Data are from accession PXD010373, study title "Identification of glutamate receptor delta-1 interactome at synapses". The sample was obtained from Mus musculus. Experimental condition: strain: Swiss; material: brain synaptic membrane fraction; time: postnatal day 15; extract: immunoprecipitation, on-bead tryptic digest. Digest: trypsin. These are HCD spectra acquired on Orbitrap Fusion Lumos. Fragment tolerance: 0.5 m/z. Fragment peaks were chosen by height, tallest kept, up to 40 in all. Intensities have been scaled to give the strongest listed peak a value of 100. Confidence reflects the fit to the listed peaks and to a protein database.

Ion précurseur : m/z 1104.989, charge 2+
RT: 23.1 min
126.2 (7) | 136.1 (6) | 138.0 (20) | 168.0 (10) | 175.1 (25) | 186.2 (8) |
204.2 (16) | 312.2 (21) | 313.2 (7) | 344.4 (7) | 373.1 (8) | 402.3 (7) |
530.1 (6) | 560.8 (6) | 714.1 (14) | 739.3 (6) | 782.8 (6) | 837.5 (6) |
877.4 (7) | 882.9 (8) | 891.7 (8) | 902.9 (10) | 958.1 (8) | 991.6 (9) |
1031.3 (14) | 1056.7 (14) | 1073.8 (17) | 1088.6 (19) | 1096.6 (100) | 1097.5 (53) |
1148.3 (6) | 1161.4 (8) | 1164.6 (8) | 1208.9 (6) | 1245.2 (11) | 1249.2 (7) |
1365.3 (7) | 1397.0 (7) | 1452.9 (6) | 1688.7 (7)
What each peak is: [(175.1, "y1 +R"), (312.2, "y2 +H"), (1031.3, "y9"), (186.2, "b2 +NA"), (1688.7, "y14-NH3"), (168.0, "b2-H2O"), (1161.4, "b10-NH3"), (136.1, "immonium Y")]
Peptide call: NANGFPYREEEEGAFGEHR
Est. probability: 0.90
PTMs: none
Calculated monoisotopic mass: 2207.9621 Da
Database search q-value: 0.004
From protein: Microtubule-associated protein 2 (Map2, P20357)
Protein's organism: Mus musculus
Measured neutral mass: 2207.963 Da